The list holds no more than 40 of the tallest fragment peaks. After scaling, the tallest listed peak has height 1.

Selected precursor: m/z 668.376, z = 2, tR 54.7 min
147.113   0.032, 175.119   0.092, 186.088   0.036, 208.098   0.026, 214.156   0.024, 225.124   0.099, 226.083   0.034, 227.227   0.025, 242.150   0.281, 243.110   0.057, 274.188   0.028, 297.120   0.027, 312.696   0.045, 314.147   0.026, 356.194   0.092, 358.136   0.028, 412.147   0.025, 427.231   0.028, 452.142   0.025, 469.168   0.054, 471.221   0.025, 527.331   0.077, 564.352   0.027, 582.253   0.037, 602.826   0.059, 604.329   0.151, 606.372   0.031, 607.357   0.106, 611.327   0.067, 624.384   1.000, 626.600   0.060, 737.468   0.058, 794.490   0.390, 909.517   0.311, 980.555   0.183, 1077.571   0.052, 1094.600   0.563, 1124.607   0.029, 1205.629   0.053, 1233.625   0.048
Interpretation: IQNADGLPPGVVR 0.99
PTMs: none
Formula: C58H98N18O18
Share of listed intensity explained: 84%
From protein: La ribonucleoprotein 6, translational regulator a (larp6a, Q6PHD4)
Position in protein: 447-459
Taxon: Danio rerio
Observed mass: 1334.737 Da
Order not fixed by the main ion series: I1-Q2, P9-V11
Peaks accounted for: 175.119 (y1) | 186.088 (NA internal) | 214.156 (a2) | 225.124 (b2-NH3) | 242.150 (b2) | 243.110 (QN internal) | 274.188 (y2) | 312.696 (y6++) | 314.147 (QNA internal) | 356.194 (b3) | 358.136 (NADG internal) | 427.231 (b4) | 527.331 (y5) | 582.253 (b6-NH3) | 602.826 (y12-H2O++) | 607.357 (y6-NH3) | 624.384 (y6) | 737.468 (y7) | 794.490 (y8) | 909.517 (y9) | 980.555 (y10) | 1077.571 (y11-NH3) | 1094.600 (y11) | 1205.629 (y12-NH3)

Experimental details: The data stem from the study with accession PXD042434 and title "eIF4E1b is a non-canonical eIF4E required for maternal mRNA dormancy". Species of origin: Danio rerio. The protease here was trypsin. Dissociation method: HCD.